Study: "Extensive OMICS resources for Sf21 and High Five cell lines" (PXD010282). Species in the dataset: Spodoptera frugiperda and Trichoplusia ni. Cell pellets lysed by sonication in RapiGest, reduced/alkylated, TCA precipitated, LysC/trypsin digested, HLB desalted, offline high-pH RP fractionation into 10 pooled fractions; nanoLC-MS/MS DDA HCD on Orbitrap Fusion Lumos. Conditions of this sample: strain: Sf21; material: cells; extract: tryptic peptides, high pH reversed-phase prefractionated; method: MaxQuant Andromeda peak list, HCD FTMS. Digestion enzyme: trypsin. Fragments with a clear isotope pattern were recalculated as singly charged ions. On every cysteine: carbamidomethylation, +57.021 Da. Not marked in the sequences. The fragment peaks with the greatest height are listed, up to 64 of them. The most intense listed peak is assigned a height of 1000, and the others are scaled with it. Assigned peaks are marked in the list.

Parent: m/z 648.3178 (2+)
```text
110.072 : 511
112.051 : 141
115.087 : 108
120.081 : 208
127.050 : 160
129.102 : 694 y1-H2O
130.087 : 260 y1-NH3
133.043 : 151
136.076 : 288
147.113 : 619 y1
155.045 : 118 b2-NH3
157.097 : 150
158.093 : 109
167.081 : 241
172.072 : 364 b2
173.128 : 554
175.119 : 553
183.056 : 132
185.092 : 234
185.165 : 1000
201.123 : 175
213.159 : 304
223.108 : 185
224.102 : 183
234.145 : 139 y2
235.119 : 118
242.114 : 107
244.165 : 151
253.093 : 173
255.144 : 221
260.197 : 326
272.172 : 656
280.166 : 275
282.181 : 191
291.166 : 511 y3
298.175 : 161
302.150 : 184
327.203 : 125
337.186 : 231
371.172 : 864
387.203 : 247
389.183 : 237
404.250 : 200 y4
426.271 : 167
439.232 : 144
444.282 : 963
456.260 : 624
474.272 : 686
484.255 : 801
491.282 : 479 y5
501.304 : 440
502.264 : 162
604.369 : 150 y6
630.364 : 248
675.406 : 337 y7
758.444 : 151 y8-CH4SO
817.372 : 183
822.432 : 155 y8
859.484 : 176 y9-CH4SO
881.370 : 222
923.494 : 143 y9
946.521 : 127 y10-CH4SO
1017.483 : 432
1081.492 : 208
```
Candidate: GNNSTM[Oxidation]ALSIGSK, 99%
Modifications: oxidation on M6; Elemental formula: C51H90N16O21S; Share of listed intensity explained: 24%; Backbone bonds with an ion: 10 of 12; Order not fixed by the main ion series: G1-N2, N3-S4